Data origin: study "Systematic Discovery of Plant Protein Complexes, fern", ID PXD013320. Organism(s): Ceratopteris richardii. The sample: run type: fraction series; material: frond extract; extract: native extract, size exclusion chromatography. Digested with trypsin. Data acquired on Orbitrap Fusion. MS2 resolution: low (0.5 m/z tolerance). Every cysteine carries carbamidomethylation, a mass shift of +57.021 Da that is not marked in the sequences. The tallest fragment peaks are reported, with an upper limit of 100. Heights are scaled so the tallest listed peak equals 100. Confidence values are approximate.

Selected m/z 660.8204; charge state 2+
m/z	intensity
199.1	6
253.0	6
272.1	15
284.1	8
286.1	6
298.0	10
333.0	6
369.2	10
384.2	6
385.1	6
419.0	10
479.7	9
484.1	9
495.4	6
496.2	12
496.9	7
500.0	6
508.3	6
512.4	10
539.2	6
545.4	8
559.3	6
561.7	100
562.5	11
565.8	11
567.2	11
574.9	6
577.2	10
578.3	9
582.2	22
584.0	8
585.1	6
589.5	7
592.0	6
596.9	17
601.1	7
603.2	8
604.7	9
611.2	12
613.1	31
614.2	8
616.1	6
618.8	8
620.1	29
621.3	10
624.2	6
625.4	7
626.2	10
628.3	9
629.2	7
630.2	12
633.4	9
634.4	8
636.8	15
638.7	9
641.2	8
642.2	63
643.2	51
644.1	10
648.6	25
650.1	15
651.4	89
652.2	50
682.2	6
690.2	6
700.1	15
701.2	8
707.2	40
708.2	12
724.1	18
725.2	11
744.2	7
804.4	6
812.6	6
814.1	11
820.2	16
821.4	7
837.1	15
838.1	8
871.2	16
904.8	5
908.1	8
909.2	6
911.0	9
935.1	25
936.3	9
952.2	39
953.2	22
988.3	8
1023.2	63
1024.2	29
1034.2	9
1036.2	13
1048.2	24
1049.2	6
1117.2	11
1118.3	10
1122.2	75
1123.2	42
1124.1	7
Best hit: VVVADIM[+15.9949]DEEGK
Assignment confidence: 0.99
Mods: oxidation on M7
Calculated mass: 1319.6279 Da
Error: -1.2 ppm
Explained intensity: 42%
Cleavages seen: 9 of 11
Organism: Ceratopteris richardii
Neutral mass: 1319.626 Da
Order not shown by the fragments: D8-E9, G11-K12
What each peak is: [(561.7, "y_10++"), (651.4, "parent-H2O++"), (1122.2, "y_10"), (1023.2, "y_9"), (1123.2, "y_10 isotope"), (952.2, "y_8"), (1024.2, "y_9 isotope"), (935.1, "y_8-NH3"), (953.2, "y_8 isotope"), (724.1, "y_6"), (596.9, "b_6"), (837.1, "y_7"), (611.2, "y_11++"), (1117.2, "b_10"), (577.2, "y_5"), (298.0, "b_3"), (369.2, "b_4"), (419.0, "y_7++"), (936.3, "y_8-NH3 isotope"), (484.1, "b_5"), (988.3, "b_9"), (838.1, "y_7 isotope"), (744.2, "b_7"), (333.0, "y_3"), (199.1, "b_2")]